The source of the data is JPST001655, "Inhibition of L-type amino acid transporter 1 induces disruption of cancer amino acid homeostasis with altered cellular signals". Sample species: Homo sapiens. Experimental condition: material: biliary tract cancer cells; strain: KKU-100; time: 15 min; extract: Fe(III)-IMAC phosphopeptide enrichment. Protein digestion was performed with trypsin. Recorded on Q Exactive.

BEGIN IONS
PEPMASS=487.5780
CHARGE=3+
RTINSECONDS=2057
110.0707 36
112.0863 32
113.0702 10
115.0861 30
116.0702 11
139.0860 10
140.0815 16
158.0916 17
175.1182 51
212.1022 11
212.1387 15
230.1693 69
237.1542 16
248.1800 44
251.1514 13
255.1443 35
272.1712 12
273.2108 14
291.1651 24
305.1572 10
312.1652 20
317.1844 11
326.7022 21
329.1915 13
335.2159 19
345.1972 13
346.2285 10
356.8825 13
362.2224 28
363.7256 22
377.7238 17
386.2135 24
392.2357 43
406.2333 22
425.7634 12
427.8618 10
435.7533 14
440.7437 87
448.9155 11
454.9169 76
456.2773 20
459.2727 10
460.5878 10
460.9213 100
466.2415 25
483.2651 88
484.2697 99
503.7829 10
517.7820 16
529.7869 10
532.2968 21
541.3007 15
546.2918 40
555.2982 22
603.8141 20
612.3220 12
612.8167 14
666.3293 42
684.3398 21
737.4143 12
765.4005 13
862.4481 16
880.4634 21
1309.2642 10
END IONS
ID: [TMT6plex]-DRPVGGS[Phospho]PGGPR
Match confidence: very high
Modified residues: a TMT 6/10/11-plex tag on the N-terminus and phosphorylation on S7 | Elemental formula: C55[13C]4H99N19[15N]O21P | Precursor error: -1.0 ppm | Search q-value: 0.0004 | Protein: E3 ubiquitin-protein ligase ZNRF2 (ZNRF2, Q8NHG8) | Protein positions: 129-140 | Protein's organism: Homo sapiens | Neutral mass: 1459.712 Da
Peak identities:
  175.1182 y1
  272.1712 y2
  329.1915 y3
  386.2135 y4
  483.2651 y5
  345.1972 b1
  251.1514 b2++
  377.7238 b5++
  406.2333 b6++
  158.0916 y1-NH3
  255.1443 y2-NH3
  312.1652 y3-NH3
  466.2415 y5-NH3
  305.1572 y7-H3PO4++
  666.3293 y8-H3PO4
  765.4005 y9-H3PO4
  862.4481 y10-H3PO4
  484.2697 b2-NH3
  291.1651 b3-NH3++
  737.4143 b5-NH3
  440.7437 b7-H3PO4++
  517.7820 b9-H3PO4++
  546.2918 b10-H3PO4++
  454.9169 parent-H3PO4+++
  212.1022 internal-PGG
  112.0863 Imm-R-NH3
  230.1693 intact tag